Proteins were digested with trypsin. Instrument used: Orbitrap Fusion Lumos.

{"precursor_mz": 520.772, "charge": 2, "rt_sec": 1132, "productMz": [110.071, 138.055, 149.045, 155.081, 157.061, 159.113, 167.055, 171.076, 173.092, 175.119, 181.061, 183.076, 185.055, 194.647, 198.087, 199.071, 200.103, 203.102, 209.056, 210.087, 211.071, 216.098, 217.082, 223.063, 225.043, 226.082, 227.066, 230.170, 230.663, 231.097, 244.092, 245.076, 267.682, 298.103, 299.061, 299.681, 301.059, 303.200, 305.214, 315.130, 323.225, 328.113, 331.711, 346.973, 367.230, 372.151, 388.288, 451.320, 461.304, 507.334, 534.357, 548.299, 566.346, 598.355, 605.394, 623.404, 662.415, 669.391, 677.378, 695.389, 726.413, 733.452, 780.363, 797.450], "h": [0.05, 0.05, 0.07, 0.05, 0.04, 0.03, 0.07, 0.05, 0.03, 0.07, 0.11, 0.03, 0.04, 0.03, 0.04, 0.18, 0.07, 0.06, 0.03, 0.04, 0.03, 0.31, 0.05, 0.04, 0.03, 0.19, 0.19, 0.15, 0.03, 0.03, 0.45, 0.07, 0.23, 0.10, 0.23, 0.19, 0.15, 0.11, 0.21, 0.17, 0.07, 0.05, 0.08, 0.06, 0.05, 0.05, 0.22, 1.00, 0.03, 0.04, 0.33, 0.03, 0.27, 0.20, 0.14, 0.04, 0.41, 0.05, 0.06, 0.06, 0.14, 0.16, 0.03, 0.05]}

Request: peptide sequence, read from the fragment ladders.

In neutral form, the 2+ precursor at m/z 520.772 has a mass of 1039.529 Da.

y ladder as read from the C-terminus, with water plus a proton (19.018) as the base:
y1 451.320: +432.302 = K(+304.21)
y2 598.355: +147.035 = M(+15.99)
y3 669.391: +71.036 = A
y4 726.413: +57.022 = G
y5 797.450: +71.037 = A
From: last y ion; to: whole peptide (MH+); difference: 243.09 = possibly D + Q, or E + N, or G + W (order not shown)

Starting from a proton (1.007), the b series reads from the N-terminus:
b2 244.092: +243.085 = possibly D + Q, or E + N, or G + W (order not shown)
b3 315.130: +71.038 = A
b4 372.151: +57.021 = G
From the final b ion to the whole peptide (MH+ minus water): 650.38 = a gap of unknown composition

Putting the steps together: (243.085 Da)AGAM[Oxidation]K[TMTpro]. This is not a full sequence.

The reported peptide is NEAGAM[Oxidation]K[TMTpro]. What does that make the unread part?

Gap 243.085 -> NE (243.086)
The whole peptide comes to 1039.529 Da, against 1039.529 measured.

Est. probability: 99%
Fragment matches: 200.103: internal-AGA; 216.098: a2+; 226.082: b2-H2O+; 227.066: b2-NH3+; 244.092: b2+; 298.103: b3-NH3+; 305.214: intact tag; 315.130: b3+; 372.151: b4+; 451.320: y1+; 534.357: y2-CH4SO+; 598.355: y2+; 605.394: y3-CH4SO+; 662.415: y4-CH4SO+; 669.391: y3+; 726.413: y4+; 733.452: y5-CH4SO+; 797.450: y5+